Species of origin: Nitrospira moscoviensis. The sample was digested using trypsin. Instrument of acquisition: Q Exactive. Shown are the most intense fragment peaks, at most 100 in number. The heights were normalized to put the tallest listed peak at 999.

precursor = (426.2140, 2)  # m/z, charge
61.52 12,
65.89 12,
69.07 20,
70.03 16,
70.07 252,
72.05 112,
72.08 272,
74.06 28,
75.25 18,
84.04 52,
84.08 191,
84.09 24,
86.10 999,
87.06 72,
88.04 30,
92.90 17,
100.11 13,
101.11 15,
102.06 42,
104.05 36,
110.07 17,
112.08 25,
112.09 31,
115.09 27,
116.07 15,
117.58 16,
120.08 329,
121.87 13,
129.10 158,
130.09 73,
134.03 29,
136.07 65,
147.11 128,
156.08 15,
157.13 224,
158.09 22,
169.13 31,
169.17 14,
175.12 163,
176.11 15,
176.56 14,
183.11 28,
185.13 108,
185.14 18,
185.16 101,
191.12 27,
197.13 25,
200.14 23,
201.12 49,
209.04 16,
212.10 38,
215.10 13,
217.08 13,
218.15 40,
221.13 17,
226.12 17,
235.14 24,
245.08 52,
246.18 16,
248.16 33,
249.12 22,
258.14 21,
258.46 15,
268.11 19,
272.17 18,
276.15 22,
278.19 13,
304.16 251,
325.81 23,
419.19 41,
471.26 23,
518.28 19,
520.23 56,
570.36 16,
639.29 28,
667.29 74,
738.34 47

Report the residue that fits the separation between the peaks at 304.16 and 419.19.
The step is 115.03; aspartate (D) has residue mass 115.03 and matches it.

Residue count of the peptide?
7 residues long.

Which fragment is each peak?
175.12	y1 +R
304.16	y2 +E
419.19	y3 +D
520.23	y4 +T
667.29	y5 +F
738.34	y6 +A
185.13	b2 +LA
158.09	y1-NH3
157.13	a2
217.08	internal TD
221.13	internal FT-CO
245.08	internal DE
249.12	internal FT
74.06	imm T
84.04	imm E-H2O
86.10	imm L/I
88.04	imm D
102.06	imm E
112.09	imm R-NH3
120.08	imm F

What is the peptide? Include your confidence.
LAFTDER 99%

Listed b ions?
b2.

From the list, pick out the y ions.
y1, y2, y3, y4, y5 and y6.

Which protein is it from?
Uncharacterized protein (NITMOv2_0781, A0A0K2G9D2), residues 133 to 139.

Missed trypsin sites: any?
Missed sites: 0.